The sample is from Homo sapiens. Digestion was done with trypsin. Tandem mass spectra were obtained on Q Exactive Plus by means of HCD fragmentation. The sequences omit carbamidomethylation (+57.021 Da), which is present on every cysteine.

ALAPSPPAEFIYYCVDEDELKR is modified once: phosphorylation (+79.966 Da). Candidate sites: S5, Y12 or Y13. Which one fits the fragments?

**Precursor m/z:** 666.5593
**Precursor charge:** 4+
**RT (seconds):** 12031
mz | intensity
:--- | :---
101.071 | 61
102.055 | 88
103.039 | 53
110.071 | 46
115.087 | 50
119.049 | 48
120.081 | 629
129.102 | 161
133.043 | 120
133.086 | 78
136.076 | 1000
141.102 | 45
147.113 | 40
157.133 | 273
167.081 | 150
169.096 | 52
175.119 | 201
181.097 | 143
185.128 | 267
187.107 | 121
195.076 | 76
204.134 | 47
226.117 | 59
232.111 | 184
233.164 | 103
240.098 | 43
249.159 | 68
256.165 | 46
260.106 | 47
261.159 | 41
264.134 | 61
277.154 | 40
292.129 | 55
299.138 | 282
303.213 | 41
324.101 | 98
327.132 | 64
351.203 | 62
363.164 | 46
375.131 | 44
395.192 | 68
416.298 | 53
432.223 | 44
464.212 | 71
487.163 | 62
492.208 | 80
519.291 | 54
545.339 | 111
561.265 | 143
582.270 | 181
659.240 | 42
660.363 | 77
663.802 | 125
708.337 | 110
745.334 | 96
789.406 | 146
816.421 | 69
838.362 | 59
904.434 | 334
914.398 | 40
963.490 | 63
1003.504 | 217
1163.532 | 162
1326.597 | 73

The peptide is ALAPS(+79.97)PPAEFIYYCVDEDELKR, with the modification on S5. Modification at S5 explains y11^2 at 745.334 and b9 at 914.398; modification at Y12 does not. A modification at S5 accounts for y10^2 at 663.802, y11^2 at 745.334 and y10 at 1326.597, whereas one at Y13 does not.

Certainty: 99%
Peaks accounted for:
y1 175.119
y2 303.213
y3 416.298
y4 545.339
y5 660.363
y6 789.406
y7 904.434
y8 1003.504
y9 1163.532
y9^2 582.270
y10 1326.597
y10^2 663.802
y11^2 745.334
b2 185.128
b3 256.165
b9 914.398
b6-H3PO4 519.291
b9-H3PO4 816.421
b10-H3PO4 963.490
a2 157.133
internal AP-CO 141.102
internal AP 169.096
internal CV-CO 232.111
internal FI-CO 233.164
internal IY-CO 249.159
internal CV 260.106
internal FI 261.159
internal IY 277.154
internal YY-CO 299.138
internal YC 324.101
internal YY 327.132
internal CVD 375.131
internal PPAE 395.192
internal YYC 487.163
internal PS(+79.97)PPAE 659.240
Imm-E 102.055
Imm-F 120.081
Imm-C(cam) 133.043
Imm-Y 136.076